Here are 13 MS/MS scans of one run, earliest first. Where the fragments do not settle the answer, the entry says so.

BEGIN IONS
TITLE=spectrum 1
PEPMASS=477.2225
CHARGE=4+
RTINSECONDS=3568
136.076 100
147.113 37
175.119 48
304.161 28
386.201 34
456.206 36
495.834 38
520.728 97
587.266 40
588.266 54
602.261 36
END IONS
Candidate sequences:
- MKEEQHQEYVQAEEK	60%
Labelled peaks: y1 at 147.113, b7++ at 456.206, b8++ at 520.728, b9++ at 602.261, b14+++ at 587.266, Imm-Y at 136.076

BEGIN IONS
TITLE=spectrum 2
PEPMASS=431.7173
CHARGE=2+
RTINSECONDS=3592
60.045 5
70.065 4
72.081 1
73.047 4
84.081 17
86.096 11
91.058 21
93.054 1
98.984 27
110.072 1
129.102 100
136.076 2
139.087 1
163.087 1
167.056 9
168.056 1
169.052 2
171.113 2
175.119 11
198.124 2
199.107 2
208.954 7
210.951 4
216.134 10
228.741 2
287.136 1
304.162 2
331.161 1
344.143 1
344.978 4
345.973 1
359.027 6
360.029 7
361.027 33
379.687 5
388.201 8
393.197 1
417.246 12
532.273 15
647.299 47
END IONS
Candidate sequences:
- LTDDLER via the M+1 peak	85%
Labelled peaks: y1 at 175.119, y2 at 304.162, y3 at 417.246, y4 at 532.273, y5 at 647.299, y2-NH3 at 287.136, int DDL at 344.143, Imm-L/I at 86.096

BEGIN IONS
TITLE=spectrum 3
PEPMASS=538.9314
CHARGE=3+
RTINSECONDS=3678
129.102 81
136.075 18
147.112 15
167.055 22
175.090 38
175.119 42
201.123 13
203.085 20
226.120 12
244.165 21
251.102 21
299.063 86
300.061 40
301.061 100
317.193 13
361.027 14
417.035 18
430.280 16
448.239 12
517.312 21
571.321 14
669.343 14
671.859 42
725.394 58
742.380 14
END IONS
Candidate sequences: no confident match

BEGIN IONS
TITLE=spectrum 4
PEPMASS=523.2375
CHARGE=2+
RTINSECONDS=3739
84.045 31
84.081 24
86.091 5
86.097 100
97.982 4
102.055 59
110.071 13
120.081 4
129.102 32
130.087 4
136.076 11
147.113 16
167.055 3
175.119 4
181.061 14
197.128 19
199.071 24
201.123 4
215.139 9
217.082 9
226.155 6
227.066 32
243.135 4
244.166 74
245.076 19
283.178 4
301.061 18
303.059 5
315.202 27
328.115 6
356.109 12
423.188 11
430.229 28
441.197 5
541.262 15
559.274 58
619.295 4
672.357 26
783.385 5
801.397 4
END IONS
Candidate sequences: no reliable match

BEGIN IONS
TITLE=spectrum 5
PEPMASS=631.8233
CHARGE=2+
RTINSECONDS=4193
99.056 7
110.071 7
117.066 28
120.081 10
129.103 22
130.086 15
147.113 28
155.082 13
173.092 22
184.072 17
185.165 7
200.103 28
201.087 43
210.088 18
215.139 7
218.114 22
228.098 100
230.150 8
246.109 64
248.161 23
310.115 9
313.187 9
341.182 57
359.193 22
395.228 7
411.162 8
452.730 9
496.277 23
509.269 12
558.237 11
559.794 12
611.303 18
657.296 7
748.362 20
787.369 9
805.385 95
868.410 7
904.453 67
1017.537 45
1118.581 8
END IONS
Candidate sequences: no confident match

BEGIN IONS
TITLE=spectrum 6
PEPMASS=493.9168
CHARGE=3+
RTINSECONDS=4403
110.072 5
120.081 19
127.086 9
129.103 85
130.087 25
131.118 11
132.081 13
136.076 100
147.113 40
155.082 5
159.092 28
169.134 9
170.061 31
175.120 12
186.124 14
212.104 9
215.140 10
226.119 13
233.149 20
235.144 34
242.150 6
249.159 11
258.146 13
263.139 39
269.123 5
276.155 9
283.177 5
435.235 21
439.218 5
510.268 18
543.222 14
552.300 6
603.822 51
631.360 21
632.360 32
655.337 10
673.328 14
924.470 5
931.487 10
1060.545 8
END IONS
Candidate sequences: unidentified

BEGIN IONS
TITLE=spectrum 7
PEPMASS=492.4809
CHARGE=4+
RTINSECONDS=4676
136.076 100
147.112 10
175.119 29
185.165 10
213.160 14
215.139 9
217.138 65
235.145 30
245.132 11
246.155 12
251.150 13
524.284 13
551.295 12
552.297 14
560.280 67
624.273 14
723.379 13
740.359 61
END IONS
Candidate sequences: unidentified

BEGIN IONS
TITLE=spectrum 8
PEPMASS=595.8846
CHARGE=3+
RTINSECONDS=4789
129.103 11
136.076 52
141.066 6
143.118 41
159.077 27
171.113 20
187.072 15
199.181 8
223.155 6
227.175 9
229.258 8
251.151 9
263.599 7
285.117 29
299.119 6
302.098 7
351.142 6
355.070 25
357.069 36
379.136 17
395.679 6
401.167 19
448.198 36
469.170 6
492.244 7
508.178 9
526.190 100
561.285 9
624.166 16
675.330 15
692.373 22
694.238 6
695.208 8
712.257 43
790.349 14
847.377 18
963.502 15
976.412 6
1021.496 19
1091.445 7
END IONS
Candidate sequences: no reliable match

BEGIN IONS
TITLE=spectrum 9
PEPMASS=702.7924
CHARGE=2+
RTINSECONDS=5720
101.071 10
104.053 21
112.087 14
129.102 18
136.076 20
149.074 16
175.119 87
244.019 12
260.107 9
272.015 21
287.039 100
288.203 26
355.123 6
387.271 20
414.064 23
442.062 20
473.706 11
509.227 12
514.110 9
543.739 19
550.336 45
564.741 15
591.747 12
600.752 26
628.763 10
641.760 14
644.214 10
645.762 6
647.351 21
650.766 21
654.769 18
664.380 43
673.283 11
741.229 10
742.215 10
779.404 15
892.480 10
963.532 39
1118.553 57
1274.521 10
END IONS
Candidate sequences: no confident match

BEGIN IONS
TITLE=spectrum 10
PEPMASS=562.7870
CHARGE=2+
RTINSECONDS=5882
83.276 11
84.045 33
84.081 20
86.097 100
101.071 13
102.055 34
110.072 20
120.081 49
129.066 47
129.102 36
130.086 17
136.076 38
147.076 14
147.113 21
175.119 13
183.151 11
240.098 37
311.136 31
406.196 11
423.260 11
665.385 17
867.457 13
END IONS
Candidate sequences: no peptide assigned

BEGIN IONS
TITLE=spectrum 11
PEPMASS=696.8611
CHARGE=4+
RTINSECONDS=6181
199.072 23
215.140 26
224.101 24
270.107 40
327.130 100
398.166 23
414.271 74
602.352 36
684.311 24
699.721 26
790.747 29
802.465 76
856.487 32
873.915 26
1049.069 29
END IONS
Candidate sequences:
- ESAGASGEPPKEEIKTEIESISTPGLK	60%
Labelled peaks: y4 at 414.271, y6 at 602.352, y8 at 802.465, b2-H2O at 199.072, b3-H2O at 270.107, b4-H2O at 327.130, b5-H2O at 398.166

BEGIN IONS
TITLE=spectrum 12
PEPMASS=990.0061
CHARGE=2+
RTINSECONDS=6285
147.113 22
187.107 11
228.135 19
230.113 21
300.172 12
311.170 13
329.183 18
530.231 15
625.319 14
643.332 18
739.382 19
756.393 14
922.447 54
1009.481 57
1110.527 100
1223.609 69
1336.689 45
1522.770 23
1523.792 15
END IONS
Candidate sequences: not identified

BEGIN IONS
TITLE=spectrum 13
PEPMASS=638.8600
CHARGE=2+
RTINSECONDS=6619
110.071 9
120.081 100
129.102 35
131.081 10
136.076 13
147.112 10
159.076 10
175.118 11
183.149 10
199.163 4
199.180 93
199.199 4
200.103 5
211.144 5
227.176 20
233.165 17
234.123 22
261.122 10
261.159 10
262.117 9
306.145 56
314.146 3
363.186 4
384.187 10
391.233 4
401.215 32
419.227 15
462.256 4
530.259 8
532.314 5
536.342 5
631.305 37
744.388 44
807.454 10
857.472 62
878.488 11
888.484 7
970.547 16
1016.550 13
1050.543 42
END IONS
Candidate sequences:
- IIGDAGVDYLLK	80%
Labelled peaks: y1 at 147.112, y4 at 536.342, y7 at 807.454, y8 at 878.488, y10 at 1050.543, b2 at 227.176, y1-H2O at 129.102, a2 at 199.180, Imm-Y at 136.076
Probable co-eluting peptide: SAFILLTEPER/2 at m/z 638.35, with b2 at 159.076, y1 at 175.118, b3 at 306.145, y3 at 401.215, b4 at 419.227, y4 at 530.259, b5 at 532.314, y5 at 631.305, y6 at 744.388, y7 at 857.472, y8 at 970.547

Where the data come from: The sample material stems from Caenorhabditis elegans. Sample details: material: whole animals, neuronal proteins labelled by TurboID; genotype: pan-neuronal pkc-1(A160E) gain of function; pan-neuronal TurboID; time: young adult; extract: streptavidin-enriched proteins, total peptides. Enzyme used for proteolysis: trypsin. Mass spectrometer Q Exactive HF, fragmentation HCD.